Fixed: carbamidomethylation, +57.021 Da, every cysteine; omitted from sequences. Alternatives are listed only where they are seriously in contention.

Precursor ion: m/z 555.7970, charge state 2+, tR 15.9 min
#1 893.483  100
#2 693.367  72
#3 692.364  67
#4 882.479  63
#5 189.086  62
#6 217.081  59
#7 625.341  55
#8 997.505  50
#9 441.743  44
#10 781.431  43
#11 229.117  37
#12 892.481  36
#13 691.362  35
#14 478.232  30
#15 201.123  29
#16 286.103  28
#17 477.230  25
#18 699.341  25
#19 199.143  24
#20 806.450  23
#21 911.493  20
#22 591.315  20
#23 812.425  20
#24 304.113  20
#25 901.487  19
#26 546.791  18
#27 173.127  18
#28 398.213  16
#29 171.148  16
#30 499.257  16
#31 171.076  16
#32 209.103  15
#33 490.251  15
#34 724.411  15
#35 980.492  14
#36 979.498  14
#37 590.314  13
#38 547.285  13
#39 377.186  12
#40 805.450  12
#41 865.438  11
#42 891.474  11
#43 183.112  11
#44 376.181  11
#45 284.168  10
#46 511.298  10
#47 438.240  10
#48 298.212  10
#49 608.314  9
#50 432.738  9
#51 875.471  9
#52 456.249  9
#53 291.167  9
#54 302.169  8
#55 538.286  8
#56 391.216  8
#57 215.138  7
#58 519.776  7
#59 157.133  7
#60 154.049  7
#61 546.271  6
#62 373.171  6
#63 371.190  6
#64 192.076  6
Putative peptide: IDTGVNINHK
Estimated confidence: very high, 99%
Calculated monoisotopic mass: 1109.5829 Da; Intensity explained: 34%; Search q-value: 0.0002; Organism: Saccharomyces cerevisiae; Precursor neutral mass: 1109.579 Da; Order not fixed by the main ion series: H9-K10
What each peak is:
201.123: a2
229.117: b2
284.168: y2
302.169: a3
373.171: DTGV internal
391.216: y7++
398.213: y3
432.738: y8-H2O++
441.743: y8++
490.251: y9-H2O++
499.257: y9++
511.298: y4
546.791: parent-H2O++
547.285: parent-NH3++
608.314: y5-NH3
625.341: y5
724.411: y6
781.431: y7
882.479: y8
979.498: y9-H2O
997.505: y9

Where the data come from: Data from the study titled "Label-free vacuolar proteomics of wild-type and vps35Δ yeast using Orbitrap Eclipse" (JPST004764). Material from Saccharomyces cerevisiae was analysed. Experimental condition: strain: BY4741; material: isolated vacuoles; genotype: wild type; time: stationary phase. Digestion of the proteins employed trypsin. Note that the data were acquired on Orbitrap Eclipse with HCD fragmentation.